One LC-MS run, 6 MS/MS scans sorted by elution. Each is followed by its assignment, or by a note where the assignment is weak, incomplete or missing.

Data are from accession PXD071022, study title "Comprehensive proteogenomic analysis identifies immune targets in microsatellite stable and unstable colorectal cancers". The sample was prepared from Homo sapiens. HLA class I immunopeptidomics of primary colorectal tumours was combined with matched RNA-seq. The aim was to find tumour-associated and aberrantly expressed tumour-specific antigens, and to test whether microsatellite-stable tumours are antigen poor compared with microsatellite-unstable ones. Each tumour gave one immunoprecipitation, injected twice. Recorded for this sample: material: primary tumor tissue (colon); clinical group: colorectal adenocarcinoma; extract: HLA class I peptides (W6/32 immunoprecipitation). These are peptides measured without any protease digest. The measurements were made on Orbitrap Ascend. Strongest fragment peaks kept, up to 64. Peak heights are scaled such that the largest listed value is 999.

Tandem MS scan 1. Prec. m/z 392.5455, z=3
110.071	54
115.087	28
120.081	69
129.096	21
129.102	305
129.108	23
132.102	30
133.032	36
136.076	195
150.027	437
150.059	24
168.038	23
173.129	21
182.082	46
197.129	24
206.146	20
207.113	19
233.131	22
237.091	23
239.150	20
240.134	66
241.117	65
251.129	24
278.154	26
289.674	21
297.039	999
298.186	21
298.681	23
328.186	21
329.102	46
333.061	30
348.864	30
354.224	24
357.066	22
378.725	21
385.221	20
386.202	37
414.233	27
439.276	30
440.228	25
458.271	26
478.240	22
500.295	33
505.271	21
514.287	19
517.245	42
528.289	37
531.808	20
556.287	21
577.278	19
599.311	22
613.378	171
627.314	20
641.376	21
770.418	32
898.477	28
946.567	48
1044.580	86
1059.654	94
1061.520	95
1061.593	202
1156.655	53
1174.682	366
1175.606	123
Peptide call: RKNELEQKM, 0.90
Peak identities: y1 = 150.059 | y2 = 278.154 | a4 = 500.295 | b8-NH3^2+ = 505.271 | y4-H2O = 517.245 | b4 = 528.289 | a5 = 613.378 | b5 = 641.376 | b6 = 770.418 | b7 = 898.477

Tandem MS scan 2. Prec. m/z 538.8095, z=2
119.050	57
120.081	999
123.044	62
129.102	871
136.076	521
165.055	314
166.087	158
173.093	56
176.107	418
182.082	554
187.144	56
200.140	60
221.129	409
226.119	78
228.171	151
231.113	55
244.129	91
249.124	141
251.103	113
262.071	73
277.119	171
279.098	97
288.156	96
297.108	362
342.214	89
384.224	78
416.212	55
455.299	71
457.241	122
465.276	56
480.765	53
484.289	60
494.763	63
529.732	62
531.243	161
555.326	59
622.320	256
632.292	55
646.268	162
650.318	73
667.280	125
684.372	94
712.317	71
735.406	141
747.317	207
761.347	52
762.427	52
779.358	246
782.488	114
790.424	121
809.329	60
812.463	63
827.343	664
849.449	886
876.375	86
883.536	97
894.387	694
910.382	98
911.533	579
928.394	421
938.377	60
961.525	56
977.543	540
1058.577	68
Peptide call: VKNIKQAEF, 0.99
Peak identities: Imm-F = 120.081 | y1 = 166.087 | b2 = 228.171 | y2-H2O = 277.119 | b3 = 342.214 | b4 = 455.299 | KQAE internal = 457.241 | y8-NH3^2+ = 480.765 | NIKQ internal = 484.289 | y5 = 622.320 | y6 = 735.406 | b7 = 782.488 | y7 = 849.449 | a8 = 883.536 | b8 = 911.533 | y8 = 977.543
Probable co-eluting peptide: FTDKSAEDY (2+, m/z 538.23): y1 = 182.082 | b2 = 249.124 | y2 = 297.108 | b6 = 650.318 | y6 = 712.317 | b7 = 779.358 | y7 = 827.343 | b8 = 894.387 | y8 = 928.394

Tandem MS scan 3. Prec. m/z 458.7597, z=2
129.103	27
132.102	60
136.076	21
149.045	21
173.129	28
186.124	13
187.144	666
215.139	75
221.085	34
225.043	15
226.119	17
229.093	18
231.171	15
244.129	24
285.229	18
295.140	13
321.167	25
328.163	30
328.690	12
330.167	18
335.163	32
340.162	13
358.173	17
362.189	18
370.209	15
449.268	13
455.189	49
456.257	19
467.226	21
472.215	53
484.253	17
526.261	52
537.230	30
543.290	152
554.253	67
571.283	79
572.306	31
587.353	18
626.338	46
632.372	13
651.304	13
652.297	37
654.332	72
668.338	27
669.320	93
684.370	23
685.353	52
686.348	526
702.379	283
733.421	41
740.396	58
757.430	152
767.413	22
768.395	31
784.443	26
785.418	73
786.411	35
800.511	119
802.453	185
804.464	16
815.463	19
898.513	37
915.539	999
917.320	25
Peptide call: TLDKNNVL, 0.99
Peak identities: y1 = 132.102 | a2 = 187.144 | b2 = 215.139 | NN internal = 229.093 | y2 = 231.171 | DK internal = 244.129 | NNV internal = 328.163 | b3 = 330.167 | b6-NH3^2+ = 335.163 | DKN internal = 358.173 | KNNV internal = 456.257 | DKNN internal = 472.215 | b5 = 572.306 | y5 = 587.353 | b6-H2O = 668.338 | b6-NH3 = 669.320 | y6-H2O = 684.370 | y6-NH3 = 685.353 | b6 = 686.348 | y6 = 702.379 | b7-H2O = 767.413 | b7-NH3 = 768.395 | b7 = 785.418 | y7 = 815.463

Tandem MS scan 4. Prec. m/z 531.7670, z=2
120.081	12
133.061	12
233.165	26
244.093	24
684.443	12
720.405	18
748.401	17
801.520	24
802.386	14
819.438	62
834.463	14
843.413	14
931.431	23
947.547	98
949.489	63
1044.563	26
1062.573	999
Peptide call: DQAVRTMEI, 0.80; or ENAAM[Oxidation]RLEL, 0.10
More than one sequence is compatible with the scan.
Peak identities (first sequence): b2 = 244.093 | y6 = 748.401 | b7 = 802.386 | y7 = 819.438 | b8 = 931.431

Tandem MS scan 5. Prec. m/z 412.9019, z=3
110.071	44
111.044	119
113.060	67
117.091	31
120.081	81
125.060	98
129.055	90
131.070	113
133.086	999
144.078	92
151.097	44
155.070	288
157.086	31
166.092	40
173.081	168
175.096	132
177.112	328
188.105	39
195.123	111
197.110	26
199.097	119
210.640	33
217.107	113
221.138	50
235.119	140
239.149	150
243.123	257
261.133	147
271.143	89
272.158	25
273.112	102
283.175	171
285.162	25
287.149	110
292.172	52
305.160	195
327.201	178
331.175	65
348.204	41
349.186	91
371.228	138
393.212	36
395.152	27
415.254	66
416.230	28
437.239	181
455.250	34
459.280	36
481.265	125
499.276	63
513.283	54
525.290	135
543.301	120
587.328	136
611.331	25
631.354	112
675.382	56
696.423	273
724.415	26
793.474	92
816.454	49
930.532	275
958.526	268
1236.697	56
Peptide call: RKYYLPHLF, 0.90
Peak identities: Imm-H = 110.071 | Imm-F = 120.081 | y3 = 416.230 | y4 = 513.283 | b4 = 611.331 | a5 = 696.423 | b5 = 724.415 | a7 = 930.532 | b7 = 958.526 | precursor = 1236.697

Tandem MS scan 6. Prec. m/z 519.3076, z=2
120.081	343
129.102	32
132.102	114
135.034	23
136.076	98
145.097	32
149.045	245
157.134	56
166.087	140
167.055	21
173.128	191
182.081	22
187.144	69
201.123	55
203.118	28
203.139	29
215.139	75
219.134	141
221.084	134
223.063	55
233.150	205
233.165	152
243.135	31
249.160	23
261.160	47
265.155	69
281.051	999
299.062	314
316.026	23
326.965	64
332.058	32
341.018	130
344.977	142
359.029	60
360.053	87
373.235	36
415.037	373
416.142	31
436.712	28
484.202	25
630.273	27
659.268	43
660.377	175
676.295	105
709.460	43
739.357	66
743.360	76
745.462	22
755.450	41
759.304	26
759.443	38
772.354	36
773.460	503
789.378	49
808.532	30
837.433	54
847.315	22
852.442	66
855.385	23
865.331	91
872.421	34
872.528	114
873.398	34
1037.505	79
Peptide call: M[Oxidation]KLLTGLVF, 0.90
Peak identities: Imm-F = 120.081 | y1 = 166.087 | y2 = 265.155 | b6 = 660.377 | b7-CH4SO = 709.460 | a7 = 745.462 | b7-H2O = 755.450 | b7 = 773.460 | b8-CH4SO = 808.532 | b8 = 872.528